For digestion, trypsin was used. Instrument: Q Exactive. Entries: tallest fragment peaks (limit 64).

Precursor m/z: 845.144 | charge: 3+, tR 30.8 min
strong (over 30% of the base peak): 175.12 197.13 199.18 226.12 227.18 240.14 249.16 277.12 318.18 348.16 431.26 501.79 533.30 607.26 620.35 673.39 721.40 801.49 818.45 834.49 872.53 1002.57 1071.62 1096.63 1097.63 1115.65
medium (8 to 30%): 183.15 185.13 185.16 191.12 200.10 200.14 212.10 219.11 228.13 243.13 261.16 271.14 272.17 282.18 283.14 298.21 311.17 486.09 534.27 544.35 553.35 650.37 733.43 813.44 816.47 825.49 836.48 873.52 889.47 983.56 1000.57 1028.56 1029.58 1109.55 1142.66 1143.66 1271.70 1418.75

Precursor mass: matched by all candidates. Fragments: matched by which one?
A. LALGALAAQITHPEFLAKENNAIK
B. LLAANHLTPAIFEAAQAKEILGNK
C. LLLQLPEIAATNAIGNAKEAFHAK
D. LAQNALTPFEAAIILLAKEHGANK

Answer: B, LLAANHLTPAIFEAAQAKEILGNK. Match counts for b and y ions: 4 for A, 19 for B, 1 for C and 2 for D.

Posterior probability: 0.99
Fragment matches:
- b8, 834.49
- b11, 1115.65
- b10, 1002.57
- a2, 199.18
- y3, 318.18
- b2, 227.18
- y4, 431.26
- y8, 872.53
- internal FE, 277.12
- y10, 1071.62
- y7, 801.49
- b6, 620.35
- b10(2+), 501.79
- y6, 673.39
- internal FEA, 348.16
- b7, 733.43
- internal LA, 185.13
- y5, 544.35
- y2, 261.16
- internal PAI, 282.18
- y11+i, 1143.66
- y12, 1271.70
- internal AK, 200.14
- y11, 1142.66
- y9, 1000.57
- b3, 298.21
- internal AAQ, 271.14
- y9-17, 983.56
- internal EI, 243.13
- internal AQ, 200.10
- b8-18, 816.47